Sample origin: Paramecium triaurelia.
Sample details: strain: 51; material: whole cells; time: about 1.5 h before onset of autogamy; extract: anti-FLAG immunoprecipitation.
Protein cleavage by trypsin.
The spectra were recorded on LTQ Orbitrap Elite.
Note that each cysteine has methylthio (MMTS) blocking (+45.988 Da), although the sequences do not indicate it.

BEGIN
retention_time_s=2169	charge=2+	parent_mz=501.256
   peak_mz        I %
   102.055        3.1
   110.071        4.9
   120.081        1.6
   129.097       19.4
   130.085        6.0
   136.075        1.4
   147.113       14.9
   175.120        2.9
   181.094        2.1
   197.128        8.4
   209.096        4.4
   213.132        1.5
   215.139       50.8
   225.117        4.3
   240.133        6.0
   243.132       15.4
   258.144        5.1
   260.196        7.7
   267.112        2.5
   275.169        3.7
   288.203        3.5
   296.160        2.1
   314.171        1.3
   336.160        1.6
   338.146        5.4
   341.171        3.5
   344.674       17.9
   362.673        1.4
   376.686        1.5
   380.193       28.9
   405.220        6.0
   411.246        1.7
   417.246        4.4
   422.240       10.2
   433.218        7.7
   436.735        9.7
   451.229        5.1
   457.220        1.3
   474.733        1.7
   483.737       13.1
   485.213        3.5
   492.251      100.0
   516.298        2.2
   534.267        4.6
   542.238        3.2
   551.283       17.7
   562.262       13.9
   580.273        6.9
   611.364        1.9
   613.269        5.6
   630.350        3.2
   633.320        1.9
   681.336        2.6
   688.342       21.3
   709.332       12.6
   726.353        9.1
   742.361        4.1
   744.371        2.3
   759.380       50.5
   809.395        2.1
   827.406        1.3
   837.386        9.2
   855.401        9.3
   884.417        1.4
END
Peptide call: EIAHEFQK
Probability correct: 99%
Alternatives: none close
Modified residues: none
Elemental formula: C45H68N12O14
Calculated mass: 1000.4978 Da
Share of listed intensity explained: 76%
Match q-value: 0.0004
Order taken from the database: none
Assignments: 492.251 (parent-H2O^2) | 215.139 (a2) | 759.380 (y6) | 380.193 (y6^2) | 688.342 (y5) | 344.674 (y5^2) | 551.283 (y4) | 243.132 (b2) | 147.113 (y1) | 562.262 (b5-H2O) | 709.332 (b6-H2O) | 422.240 (y3) | 436.735 (y7^2) | 855.401 (b7) | 837.386 (b7-H2O) | 433.218 (b4-H2O) | 580.273 (b5) | 130.085 (y1-NH3) | 338.146 (internal AHE) | 451.229 (b4) | 258.144 (y2-NH3) | 110.071 (Imm-H) | 275.169 (y2) | 485.213 (internal AHEF) | 542.238 (internal HEFQ) | 102.055 (a1) | 296.160 (b3-H2O) | 336.160 (y5-NH3^2) | 120.081 (Imm-F) | 314.171 (b3) | 827.406 (a7)